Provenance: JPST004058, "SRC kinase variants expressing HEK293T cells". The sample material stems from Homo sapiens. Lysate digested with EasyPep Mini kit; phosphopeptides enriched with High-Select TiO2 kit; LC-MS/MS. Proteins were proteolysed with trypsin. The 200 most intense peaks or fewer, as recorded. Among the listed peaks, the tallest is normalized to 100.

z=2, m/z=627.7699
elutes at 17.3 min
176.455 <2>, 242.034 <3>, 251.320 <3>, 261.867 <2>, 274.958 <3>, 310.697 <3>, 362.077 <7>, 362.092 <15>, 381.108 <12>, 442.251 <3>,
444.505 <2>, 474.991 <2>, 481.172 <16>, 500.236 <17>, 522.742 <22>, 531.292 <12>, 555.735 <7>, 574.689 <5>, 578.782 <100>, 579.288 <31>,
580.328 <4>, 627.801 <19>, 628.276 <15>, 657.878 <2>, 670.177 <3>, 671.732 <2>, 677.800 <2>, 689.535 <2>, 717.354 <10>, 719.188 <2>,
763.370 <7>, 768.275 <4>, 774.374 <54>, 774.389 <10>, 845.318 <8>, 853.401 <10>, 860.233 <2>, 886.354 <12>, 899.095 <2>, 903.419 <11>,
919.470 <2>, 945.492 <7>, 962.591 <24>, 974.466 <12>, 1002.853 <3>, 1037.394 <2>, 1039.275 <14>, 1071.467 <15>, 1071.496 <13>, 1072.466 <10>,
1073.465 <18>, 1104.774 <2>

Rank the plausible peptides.
IS[Phospho]AEGGEQVER, probability 0.99

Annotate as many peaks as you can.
[(481.172, "b4"), (531.292, "y4"), (578.782, "precursor-H3PO4(2+)"), (579.288, "precursor-H3PO4(2+) 13C"), (717.354, "y6"), (774.374, "y7"), (853.401, "b9-H3PO4"), (903.419, "y8"), (974.466, "y9")]

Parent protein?
Apolipoprotein L2 (APOL2, Q9BQE5), residues 249 to 259.

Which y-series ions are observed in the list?
y4, y6, y7, y8 and y9.

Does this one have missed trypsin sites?
None present.